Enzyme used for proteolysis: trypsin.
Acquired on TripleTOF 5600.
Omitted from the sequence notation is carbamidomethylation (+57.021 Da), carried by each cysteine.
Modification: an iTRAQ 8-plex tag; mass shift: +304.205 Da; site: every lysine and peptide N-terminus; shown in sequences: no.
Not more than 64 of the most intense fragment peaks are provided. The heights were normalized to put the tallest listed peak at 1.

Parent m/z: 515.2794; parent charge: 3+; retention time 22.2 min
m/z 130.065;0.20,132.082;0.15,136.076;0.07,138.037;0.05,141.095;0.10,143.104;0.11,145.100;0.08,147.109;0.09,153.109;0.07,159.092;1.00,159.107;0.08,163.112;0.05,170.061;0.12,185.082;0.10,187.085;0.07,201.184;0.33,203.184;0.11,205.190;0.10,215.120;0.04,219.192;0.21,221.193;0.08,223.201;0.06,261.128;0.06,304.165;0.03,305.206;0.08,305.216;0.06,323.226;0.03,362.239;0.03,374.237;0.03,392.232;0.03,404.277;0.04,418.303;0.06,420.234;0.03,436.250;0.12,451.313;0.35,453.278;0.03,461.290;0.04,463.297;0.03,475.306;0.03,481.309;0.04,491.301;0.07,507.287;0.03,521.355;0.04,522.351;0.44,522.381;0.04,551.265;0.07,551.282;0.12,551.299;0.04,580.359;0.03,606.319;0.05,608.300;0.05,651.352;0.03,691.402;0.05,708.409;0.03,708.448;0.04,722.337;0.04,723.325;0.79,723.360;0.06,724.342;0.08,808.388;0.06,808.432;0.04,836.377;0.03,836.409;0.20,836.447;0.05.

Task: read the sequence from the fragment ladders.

At charge 3+, a precursor m/z of 515.2794 gives a neutral mass of 1542.816 Da.

b series, reading in from the N-terminus, initial value a proton (1.007):
b1 436.250: +435.243 = M with the terminal +304.21
b2 551.282: +115.032 = D
b3 608.300: +57.018 = G
b4 723.325: +115.025 = D
b5 836.409: +113.084 = L/I
MH+ minus water minus the last b ion: 689.40 = a gap, not read here

Result: MDGDL{689.40}, incomplete where a mass is shown. Leu and Ile weigh the same, so both are written L.

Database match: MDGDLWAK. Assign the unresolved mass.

689.40 = WAK[iTRAQ8plex] (calculated 689.417)
Whole peptide: calculated 1542.833 Da, measured 1542.816.

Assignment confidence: 0.99
Assignments: 159.092 is W immonium | 723.325 is b4+ | 522.351 is y2+ | 451.313 is y1+ | 836.409 is b5+ | 436.250 is b1+ | 551.282 is b2+ | 305.216 is whole tag | 608.300 is b3+ | 691.402 is y3-NH3+